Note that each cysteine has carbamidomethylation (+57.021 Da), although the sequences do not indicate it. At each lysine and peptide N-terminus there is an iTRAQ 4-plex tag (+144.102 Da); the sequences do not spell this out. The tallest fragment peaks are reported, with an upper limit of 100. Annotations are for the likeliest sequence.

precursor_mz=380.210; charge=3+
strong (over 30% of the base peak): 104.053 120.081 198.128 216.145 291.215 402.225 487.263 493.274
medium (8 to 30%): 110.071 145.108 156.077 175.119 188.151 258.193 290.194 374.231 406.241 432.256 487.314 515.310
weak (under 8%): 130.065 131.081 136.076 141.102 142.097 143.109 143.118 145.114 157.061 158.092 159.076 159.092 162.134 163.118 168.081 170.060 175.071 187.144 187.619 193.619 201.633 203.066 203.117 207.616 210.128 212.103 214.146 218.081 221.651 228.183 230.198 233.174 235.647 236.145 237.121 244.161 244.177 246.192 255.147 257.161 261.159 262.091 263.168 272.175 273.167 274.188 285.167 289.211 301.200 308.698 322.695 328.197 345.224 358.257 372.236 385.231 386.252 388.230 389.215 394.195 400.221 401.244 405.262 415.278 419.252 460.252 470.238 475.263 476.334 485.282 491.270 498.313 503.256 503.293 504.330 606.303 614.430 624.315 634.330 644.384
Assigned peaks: 291.215: y(1) | 406.241: y(2) | 493.274: y(3) | 624.315: y(4) | 216.145: b(1) | 402.225: b(2) | 515.310: b(3) | 274.188: y(1)-NH3 | 388.230: y(2)-H2O | 389.215: y(2)-NH3 | 475.263: y(3)-H2O | 606.303: y(4)-H2O | 188.151: a(1) | 374.231: a(2) | 487.314: a(3) | 175.071: internal-SD-CO | 203.066: internal-SD | 104.053: immonium M | 159.092: immonium W | 145.108: tag ion
Candidate: AWLMSDK [secure]
Modified residues: only the fixed ones | Elemental formula: C46[13C]6H83N11[15N]2O13S | Calculated monoisotopic mass: 1137.6096 Da | Backbone bonds with an ion: 6 of 6 | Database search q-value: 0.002

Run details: The sample material stems from Mus musculus. The digest was prepared with trypsin. Which instrument? Q Exactive.